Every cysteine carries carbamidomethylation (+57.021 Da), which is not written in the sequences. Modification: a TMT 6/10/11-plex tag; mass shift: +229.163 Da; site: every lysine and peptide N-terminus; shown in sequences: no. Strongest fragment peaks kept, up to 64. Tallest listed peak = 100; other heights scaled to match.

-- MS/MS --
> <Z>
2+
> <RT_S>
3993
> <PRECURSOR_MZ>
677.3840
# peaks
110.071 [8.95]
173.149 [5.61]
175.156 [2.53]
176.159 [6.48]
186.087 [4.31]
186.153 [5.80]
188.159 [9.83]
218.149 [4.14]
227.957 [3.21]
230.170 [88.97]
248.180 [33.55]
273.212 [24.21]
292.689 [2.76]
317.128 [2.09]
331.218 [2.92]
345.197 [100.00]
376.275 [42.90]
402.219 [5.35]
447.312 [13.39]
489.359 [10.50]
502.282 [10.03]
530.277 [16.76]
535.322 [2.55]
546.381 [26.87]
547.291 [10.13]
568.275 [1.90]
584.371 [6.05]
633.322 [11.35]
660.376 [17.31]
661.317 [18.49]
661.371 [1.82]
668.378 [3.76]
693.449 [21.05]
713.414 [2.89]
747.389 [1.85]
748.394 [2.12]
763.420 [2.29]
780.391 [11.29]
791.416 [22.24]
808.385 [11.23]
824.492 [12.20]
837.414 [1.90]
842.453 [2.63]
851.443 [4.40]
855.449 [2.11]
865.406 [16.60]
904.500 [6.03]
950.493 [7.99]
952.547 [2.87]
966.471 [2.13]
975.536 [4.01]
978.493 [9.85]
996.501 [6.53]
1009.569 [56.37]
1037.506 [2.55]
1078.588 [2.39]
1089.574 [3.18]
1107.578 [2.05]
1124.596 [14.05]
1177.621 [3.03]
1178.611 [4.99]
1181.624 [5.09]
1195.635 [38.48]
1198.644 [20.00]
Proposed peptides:
  N[+0.9840]GQMFGLK, almost certain
Formula: C55[13C]8H102N12[15N]2O16S
Monoisotopic mass: 1352.7528 Da
Matched intensity: 61%
Cleavages seen: 7 of 7
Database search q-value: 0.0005
Protein: Papilin (Ppn, Q868Z9)
Order not shown by the fragments: none
Peak identities:
345.197: b1
230.170: intact tag
1009.569: y7
376.275: y1
546.381: y3
693.449: y4
661.317: b4
530.277: b3
865.406: b6
824.492: y5
633.322: a4
780.391: a5
808.385: b5
489.359: y2
502.282: a3
978.493: b7
950.493: a7
402.219: b2
186.087: int. GQ
668.378: prec-H2O²⁺
952.547: y6
317.128: int. GQM
837.414: a6

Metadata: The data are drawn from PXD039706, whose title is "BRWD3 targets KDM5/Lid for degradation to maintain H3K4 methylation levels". Species sampled: Drosophila melanogaster. The sample: material: embryos; time: 18-24 h after egg laying; extract: anti-HA immunoprecipitation; mixed conditions: BRWD3-HA IP and Oregon-R control IP, 3 replicates each. The digest was prepared with trypsin. Measured on Orbitrap Fusion (HCD).